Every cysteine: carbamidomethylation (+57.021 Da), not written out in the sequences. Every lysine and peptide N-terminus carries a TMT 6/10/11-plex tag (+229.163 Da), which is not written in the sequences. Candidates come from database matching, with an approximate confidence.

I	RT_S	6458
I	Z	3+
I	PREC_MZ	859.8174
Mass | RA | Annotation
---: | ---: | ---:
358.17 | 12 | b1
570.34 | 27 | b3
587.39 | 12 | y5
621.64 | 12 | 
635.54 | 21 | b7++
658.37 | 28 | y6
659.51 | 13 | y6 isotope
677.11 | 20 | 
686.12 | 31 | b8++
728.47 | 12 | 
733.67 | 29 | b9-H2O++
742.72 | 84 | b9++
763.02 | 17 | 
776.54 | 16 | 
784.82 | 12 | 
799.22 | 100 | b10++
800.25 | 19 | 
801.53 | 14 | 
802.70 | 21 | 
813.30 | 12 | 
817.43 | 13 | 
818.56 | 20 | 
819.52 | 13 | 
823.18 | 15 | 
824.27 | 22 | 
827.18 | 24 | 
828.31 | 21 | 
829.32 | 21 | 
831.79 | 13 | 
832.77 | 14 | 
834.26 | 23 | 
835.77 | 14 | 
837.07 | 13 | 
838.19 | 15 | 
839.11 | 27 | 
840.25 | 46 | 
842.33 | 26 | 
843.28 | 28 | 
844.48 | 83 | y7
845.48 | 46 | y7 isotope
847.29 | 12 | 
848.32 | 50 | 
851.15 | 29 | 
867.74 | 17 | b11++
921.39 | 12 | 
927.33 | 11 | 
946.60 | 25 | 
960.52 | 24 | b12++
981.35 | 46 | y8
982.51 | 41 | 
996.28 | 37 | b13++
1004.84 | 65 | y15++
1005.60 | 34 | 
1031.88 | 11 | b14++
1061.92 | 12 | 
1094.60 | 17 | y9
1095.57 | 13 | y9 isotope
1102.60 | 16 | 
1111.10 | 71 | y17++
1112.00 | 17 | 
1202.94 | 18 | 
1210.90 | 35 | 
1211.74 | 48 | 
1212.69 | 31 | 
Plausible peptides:
1. QPDKENVTLLHWAAINNR | 99%
Elemental formula: C109[13C]8H187N31[15N]2O32
Monoisotopic mass: 2576.4229 Da
Share of listed intensity explained: 46%
Cleavages seen: 10 of 17
Order not shown by the fragments: P2-D3, K4-V7, I15-R18

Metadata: Taxonomy: Homo sapiens. Sample conditions: strain: OCI-AML3; material: cells. Proteins were subjected to digestion with trypsin. Method used for fragmentation: CID. Fragment m/z values are accurate only to about 0.5.